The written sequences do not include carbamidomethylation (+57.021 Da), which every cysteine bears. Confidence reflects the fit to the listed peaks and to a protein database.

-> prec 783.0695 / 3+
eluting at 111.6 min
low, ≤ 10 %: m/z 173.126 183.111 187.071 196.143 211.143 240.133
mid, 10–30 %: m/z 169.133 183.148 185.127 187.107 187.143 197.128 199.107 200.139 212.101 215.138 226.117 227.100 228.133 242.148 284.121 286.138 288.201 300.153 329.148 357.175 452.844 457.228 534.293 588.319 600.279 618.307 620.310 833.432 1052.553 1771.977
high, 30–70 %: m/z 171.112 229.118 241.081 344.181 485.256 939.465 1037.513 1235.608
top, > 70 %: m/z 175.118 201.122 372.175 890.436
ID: (ac)-TDILDLQIASPTFGGSTGGWLR - 90%
Molecular formula: C105H163N27O34
Mass error: +0.5 ppm
Intensity explained: 69%
Cleavages seen: 10 of 21
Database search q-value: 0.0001
Assigned peaks:
ion	m/z
y1+	175.118
y2+	288.201
y5+	588.319
y8+	833.432
y9+	890.436
y10+	1037.513
y12+	1235.608
y12++	618.307
b3+	372.175
b4+	485.256
b5+	600.279
b2-H2O+	241.081
a3+	344.181
internal PT-CO	171.112
internal IA	185.127
internal PT	199.107
internal DI-CO	201.122
internal DI	229.118
internal LQ	242.148
internal SPT	286.138
internal DLQ	357.175
internal DILD	457.228

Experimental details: The sample material stems from Phaeocystis antarctica. Proteins were cut into peptides with trypsin. Analysis was carried out on Q Exactive.